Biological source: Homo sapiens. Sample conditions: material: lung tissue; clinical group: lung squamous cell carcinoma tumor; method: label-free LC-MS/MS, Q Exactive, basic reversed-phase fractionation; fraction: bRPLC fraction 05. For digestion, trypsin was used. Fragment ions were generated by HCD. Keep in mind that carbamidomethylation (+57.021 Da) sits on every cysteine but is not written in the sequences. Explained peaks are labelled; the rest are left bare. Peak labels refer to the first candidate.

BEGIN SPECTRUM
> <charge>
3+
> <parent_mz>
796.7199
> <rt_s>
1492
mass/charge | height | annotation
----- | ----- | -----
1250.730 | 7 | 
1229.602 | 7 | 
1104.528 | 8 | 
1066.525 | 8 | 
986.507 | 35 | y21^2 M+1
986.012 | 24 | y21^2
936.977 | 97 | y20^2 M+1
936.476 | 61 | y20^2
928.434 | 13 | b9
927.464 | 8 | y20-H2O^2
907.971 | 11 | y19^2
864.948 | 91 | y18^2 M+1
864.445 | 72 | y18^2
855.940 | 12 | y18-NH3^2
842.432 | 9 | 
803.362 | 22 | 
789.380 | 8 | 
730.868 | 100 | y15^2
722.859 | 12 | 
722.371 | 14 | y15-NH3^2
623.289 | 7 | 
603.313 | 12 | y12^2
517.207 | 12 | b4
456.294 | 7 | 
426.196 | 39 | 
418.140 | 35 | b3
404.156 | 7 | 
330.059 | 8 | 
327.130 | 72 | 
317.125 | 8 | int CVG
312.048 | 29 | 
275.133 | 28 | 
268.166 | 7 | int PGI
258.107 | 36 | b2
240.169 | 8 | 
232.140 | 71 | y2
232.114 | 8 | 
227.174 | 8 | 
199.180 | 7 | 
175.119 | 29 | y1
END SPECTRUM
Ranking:
  [Carbamyl]-DVCVGSPGIPGTPGSHGLPGRDGR [90%]
PTMs: carbamylation on the N-terminus
Molecular formula: C98H158N34O34S
Calculated monoisotopic mass: 2387.1400 Da
Bond coverage: 9 of 23
Precursor neutral mass: 2387.138 Da
Order not fixed by the main ion series: D1-V2, P7-I9, P10-T12, P13-D22